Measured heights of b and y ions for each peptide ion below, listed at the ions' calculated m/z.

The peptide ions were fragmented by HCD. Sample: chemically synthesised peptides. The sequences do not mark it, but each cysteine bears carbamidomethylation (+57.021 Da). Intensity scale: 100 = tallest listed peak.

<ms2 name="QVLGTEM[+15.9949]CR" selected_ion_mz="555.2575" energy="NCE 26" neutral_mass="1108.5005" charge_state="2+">
<MZ>175.119 228.134 306.117 335.150 341.218 356.641 385.152 398.240 441.694 482.185 491.228 611.228 712.275 769.297 882.381 981.449</MZ>
<y>3 38 1 7 10 5 9 1 39 12 1 25 19 88 100 4</y>
<annotation>"y1" "b2" "y4++" "y2" "b3" "y5++" "y6++" "b4" "y7++" "y3" "y8++" "y4" "y5" "y6" "y7" "y8"</annotation>
</ms2>

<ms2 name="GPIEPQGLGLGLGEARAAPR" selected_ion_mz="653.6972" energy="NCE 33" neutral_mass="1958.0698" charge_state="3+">
<MZ>155.081 175.119 268.166 272.172 321.196 397.208 499.281 555.823 584.333 640.875 641.384 669.386 733.415 773.423 781.942 846.463 903.005</MZ>
<y>15 6 12 4 2 9 2 2 12 2 3 14 9 6 100 19 6</y>
<annotation>"b2" "y1" "b3" "y2" "y6++" "b4" "y10++" "y11++" "y12++" "y13++" "y6" "y14++" "y15++" "b16++" "y16++" "y17++" "y18++"</annotation>
</ms2>

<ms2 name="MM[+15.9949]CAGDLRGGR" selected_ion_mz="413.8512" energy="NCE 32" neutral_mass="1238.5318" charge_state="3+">
<MZ>175.119 223.135 232.140 279.083 279.677 289.162 337.191 365.701 401.220 439.114 481.235 554.753 558.347 730.395 801.433</MZ>
<y>6 2 1 4 100 7 1 7 17 1 54 11 2 1 1</y>
<annotation>"y1" "y4++" "y2" "b2" "y5++" "y3" "y6++" "y7++" "y8++" "b3" "y9++" "y10++" "y5" "y7" "y8"</annotation>
</ms2>

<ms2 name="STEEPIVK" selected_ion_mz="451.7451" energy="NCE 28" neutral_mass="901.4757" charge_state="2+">
<MZ>147.113 189.087 228.663 246.181 318.130 359.265 408.229 447.172 456.318 544.225 585.361 657.309 714.403 756.377 815.451</MZ>
<y>21 50 4 25 3 4 15 4 66 1 28 1 100 2 6</y>
<annotation>"y1" "b2" "y4++" "y2" "b3" "y3" "y7++" "b4" "y4" "b5" "y5" "b6" "y6" "b7" "y7"</annotation>
</ms2>

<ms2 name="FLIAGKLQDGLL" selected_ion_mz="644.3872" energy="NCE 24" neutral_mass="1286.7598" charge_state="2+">
<MZ>132.102 245.186 261.160 302.207 374.244 417.234 445.281 493.787 502.302 514.311 522.298 545.293 570.853 578.840 630.397 658.377 743.481 786.472 843.493 871.540 914.531 986.567 1027.615 1043.588 1140.699 1156.672</MZ>
<y>7 8 100 2 34 5 15 1 2 36 13 3 3 12 3 3 3 3 49 9 73 5 67 20 2 7</y>
<annotation>"y1" "y2" "b2" "y3" "b3" "y4" "b4" "b9++" "b5" "y10++" "b10++" "y5" "y11++" "b11++" "b6" "y6" "b7" "y7" "y8" "b8" "y9" "b9" "y10" "b10" "y11" "b11"</annotation>
</ms2>

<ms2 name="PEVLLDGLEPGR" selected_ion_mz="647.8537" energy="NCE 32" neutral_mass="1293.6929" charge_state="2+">
<MZ>175.119 227.103 326.171 329.193 439.255 458.236 552.339 571.320 628.341 667.366 724.388 743.368 856.452 966.514 969.536 1068.605 1197.647</MZ>
<y>4 100 84 45 24 9 4 4 74 5 2 65 73 1 65 47 17</y>
<annotation>"y1" "b2" "b3" "y3" "b4" "y4" "b5" "y5" "y6" "b6" "b7" "y7" "y8" "b9" "y9" "y10" "y11"</annotation>
</ms2>

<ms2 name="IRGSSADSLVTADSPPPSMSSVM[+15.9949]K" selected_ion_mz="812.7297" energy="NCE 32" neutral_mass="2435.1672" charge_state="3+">
<MZ>147.113 294.148 387.691 441.707 444.233 480.249 490.233 493.767 538.759 544.291 567.281 687.342 774.374 775.365 785.353 882.406 887.458 979.459 986.527 1076.511 1087.574 1163.543 1273.638 1278.570 1360.670</MZ>
<y>10 15 8 15 10 6 58 7 69 26 8 38 61 20 8 44 100 62 63 69 14 12 42 8 29</y>
<annotation>"y1" "y2" "b8++" "y8++" "b9++" "y4" "y9++" "b10++" "y10++" "b11++" "y5" "b7" "b8" "y15++" "y7" "y8" "b9" "y9" "b10" "y10" "b11" "y11" "b13" "y12" "b14"</annotation>
</ms2>

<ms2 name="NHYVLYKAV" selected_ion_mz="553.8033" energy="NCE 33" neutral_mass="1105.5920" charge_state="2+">
<MZ>118.086 189.123 252.109 317.218 415.172 480.282 495.264 496.782 514.241 593.366 627.325 692.434 790.388 855.497 918.483</MZ>
<y>11 25 100 24 60 9 14 6 53 6 57 8 34 11 3</y>
<annotation>"y1" "y2" "b2" "y3" "b3" "y4" "b8++" "y8++" "b4" "y5" "b5" "y6" "b6" "y7" "b7"</annotation>
</ms2>

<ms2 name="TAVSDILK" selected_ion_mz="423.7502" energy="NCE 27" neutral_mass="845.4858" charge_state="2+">
<MZ>147.113 173.092 260.197 272.160 337.708 359.193 373.226 373.281 474.219 488.308 575.340 587.304 674.408 745.445</MZ>
<y>5 50 10 3 3 1 1 6 1 5 43 1 100 21</y>
<annotation>"y1" "b2" "y2" "b3" "y6++" "b4" "y7++" "y3" "b5" "y4" "y5" "b6" "y6" "y7"</annotation>
</ms2>

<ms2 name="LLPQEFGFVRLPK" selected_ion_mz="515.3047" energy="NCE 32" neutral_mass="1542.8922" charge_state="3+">
<MZ>147.113 227.175 244.166 482.292 513.351 546.814 610.843 612.419 650.874 659.369 715.911 816.509 963.577 1092.620 1220.679</MZ>
<y>14 18 9 4 6 17 16 7 7 100 3 16 12 18 3</y>
<annotation>"y1" "b2" "y2" "y8++" "y4" "y9++" "y10++" "y5" "b11++" "y11++" "y12++" "y7" "y8" "y9" "y10"</annotation>
</ms2>

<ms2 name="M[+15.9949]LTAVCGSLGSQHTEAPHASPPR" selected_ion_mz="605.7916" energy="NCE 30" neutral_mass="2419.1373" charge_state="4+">
<MZ>175.119 261.127 362.174 369.224 381.206 416.725 433.212 443.222 456.257 491.239 527.294 531.770 600.299 630.295 663.318 707.845 736.355 761.405 792.898 832.442 836.414 864.924 944.940 961.485 994.474 1062.533 1199.592</MZ>
<y>46 94 13 49 17 10 10 9 45 16 67 36 52 52 13 19 100 77 13 44 15 86 68 18 11 14 14</y>
<annotation>"y1" "b2" "b3" "y3" "y7++" "y8++" "b4" "y12+++" "y4" "y14+++" "y5" "y10++" "y11++" "y18+++" "y19+++" "y13++" "y14++" "y7" "y15++" "y8" "y16++" "y17++" "y18++" "y9" "y19++" "y10" "y11"</annotation>
</ms2>

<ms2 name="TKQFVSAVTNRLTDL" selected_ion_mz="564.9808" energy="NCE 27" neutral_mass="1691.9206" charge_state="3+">
<MZ>132.102 230.150 247.129 302.676 309.184 346.192 348.177 358.208 381.711 416.730 431.245 461.261 466.264 481.769 501.783 505.277 545.299 604.345 616.841 617.362 673.383 691.377 723.907 731.405 732.396 762.414 781.420 796.444 832.452 861.483 931.521 962.531 1002.558 1089.590</MZ>
<y>27 15 36 1 2 5 8 7 10 9 4 3 5 5 1 12 2 16 11 14 16 9 23 36 11 50 44 1 100 11 21 1 6 10</y>
<annotation>"y1" "b2" "y2" "b5++" "y5++" "b6++" "y3" "b3" "b7++" "y7++" "b8++" "y4" "y8++" "b9++" "y9++" "b4" "y10++" "b5" "b11++" "y5" "b12++" "b6" "b13++" "y6" "y13++" "b7" "b14++" "y14++" "y7" "b8" "y8" "b9" "y9" "y10"</annotation>
</ms2>

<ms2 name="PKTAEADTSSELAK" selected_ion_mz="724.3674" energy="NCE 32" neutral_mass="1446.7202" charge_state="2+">
<MZ>147.113 218.150 226.155 327.203 331.234 398.240 460.277 527.282 547.309 559.254 598.320 615.796 634.341 651.315 675.841 713.346 735.388 814.394 850.415 901.426 921.452 988.458 1050.495 1117.501 1121.532 1222.580 1230.585 1301.622 1350.675</MZ>
<y>14 16 79 18 11 7 4 13 7 4 10 3 8 1 37 8 21 3 20 3 35 4 29 13 43 100 10 7 4</y>
<annotation>"y1" "y2" "b2" "b3" "y3" "b4" "y4" "b5" "y5" "b11++" "b6" "b12++" "y6" "b13++" "y13++" "b7" "y7" "b8" "y8" "b9" "y9" "b10" "y10" "b11" "y11" "y12" "b12" "b13" "y13"</annotation>
</ms2>

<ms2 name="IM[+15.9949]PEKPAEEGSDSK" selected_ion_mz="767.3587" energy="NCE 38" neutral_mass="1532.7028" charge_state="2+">
<MZ>147.113 234.145 261.127 436.204 493.225 524.251 622.268 637.299 751.310 822.348 919.400 1047.495 1273.591</MZ>
<y>7 36 23 7 21 8 19 9 10 10 100 17 33</y>
<annotation>"y1" "y2" "b2" "y4" "y5" "y10++" "y6" "y12++" "y7" "y8" "y9" "y10" "y12"</annotation>
</ms2>